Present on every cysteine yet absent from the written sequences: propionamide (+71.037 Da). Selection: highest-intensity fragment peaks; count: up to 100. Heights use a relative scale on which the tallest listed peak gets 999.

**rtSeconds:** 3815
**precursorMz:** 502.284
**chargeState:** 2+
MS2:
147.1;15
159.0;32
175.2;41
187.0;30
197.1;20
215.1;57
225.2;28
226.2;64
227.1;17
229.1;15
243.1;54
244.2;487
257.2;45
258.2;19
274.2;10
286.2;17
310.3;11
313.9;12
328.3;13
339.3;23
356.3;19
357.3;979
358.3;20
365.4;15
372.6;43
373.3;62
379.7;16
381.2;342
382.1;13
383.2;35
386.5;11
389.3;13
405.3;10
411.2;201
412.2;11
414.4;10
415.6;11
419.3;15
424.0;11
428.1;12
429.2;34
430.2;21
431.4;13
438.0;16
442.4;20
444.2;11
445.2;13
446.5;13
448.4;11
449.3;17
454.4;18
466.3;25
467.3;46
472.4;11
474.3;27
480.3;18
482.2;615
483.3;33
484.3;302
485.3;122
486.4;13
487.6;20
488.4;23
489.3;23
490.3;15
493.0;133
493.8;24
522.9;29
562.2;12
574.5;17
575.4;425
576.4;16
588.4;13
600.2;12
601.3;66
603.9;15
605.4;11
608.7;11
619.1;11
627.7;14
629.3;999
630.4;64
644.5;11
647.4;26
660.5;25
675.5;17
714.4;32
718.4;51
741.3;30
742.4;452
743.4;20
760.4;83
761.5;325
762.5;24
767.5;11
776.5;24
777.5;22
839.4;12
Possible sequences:
* ELWAFIPK, 0.99
Theoretical neutral mass: 1002.5539 Da | Bonds covered: 4 of 7 | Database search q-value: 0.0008 | Neutral mass: 1002.553 Da
Peak annotations: 215.1 -> a2+; 225.2 -> b2-H2O+; 243.1 -> b2+; 244.2 -> y2+; 339.3 -> y3-H2O+; 357.3 -> y3+; 358.3 -> y3+ isotope; 381.2 -> y6++; 411.2 -> b3-H2O+; 412.2 -> b3-H2O+ isotope; 429.2 -> b3+; 482.2 -> b4-H2O+; 483.3 -> b4-H2O+ isotope; 493.0 -> p-H2O++; 575.4 -> y5+; 576.4 -> y5+ isotope; 629.3 -> b5-H2O+; 630.4 -> b5-H2O+ isotope; 647.4 -> b5+; 742.4 -> b6-H2O+; 760.4 -> b6+; 761.5 -> y6+; 762.5 -> y6+ isotope

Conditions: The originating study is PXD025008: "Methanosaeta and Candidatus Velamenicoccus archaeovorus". Conditions of this sample: run type: fraction series; organism: Methanosaeta and Candidatus Velamenicoccus archaeovorus (enrichment culture); material: cells; medium: methanogenic medium with limonene as carbon source; extract: 10 000 S pellet (10kS cells); fraction: gel slice 02. Proteins were proteolysed with trypsin. Fragment spectra were generated by CID and measured on LTQ Orbitrap Velos. The fragment scans are low resolution (about ±0.5 m/z).